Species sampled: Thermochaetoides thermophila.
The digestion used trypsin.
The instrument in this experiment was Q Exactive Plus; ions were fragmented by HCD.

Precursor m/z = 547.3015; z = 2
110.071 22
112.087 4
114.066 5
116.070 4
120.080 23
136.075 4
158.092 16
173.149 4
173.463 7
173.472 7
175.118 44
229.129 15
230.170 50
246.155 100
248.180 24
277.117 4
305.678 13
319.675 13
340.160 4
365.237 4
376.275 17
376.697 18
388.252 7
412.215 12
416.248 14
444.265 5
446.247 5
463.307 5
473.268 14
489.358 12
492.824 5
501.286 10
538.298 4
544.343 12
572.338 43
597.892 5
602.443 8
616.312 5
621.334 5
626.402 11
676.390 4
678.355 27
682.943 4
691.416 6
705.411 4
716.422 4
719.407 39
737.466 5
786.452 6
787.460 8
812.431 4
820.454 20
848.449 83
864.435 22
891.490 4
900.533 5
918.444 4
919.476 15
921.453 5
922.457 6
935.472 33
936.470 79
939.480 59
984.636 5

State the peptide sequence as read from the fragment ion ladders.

Precursor: m/z 547.3015; charge: 2+; neutral mass: 1092.588 Da.

Take water plus a proton (19.018) as the start and read the y series from the C-terminus:
y1 175.118: +156.100 = R
y2 246.155: +71.037 = A
y? 621.334: +375.179 = a stretch that the mass alone does not identify
y? 678.355: +57.021 = G
From the last y ion up to MH+: 415.24 = W with the terminal +229.16

From the N-terminus, the b series, with one proton (1.007) as its origin:
b1 416.248: +415.241 = W with the terminal +229.16
b2 473.268: +57.020 = G
b3 572.338: +99.070 = V
b4 719.407: +147.069 = F
b5 848.449: +129.042 = E
b6 919.476: +71.027 = A
Remainder from the last b ion to MH+ minus water: 156.11 = R

Match: [+229.1629]-WGVFEAR, calculated mass 1092.592 Da.

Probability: 99%
Peak identities: 112.09 [imm. R-NH3]; 120.08 [imm. F]; 158.09 [y1-NH3]; 175.12 [y1]; 229.13 [y2-NH3]; 230.17 [tag ion]; 246.16 [y2]; 277.12 [FE internal]; 388.25 [a1]; 416.25 [b1]; 473.27 [b2]; 538.30 [p-H2O 2+]; 544.34 [a3]; 572.34 [b3]; 621.33 [y5]; 678.36 [y6]; 691.42 [a4]; 719.41 [b4]; 820.45 [a5]; 848.45 [b5]; 891.49 [a6]; 919.48 [b6]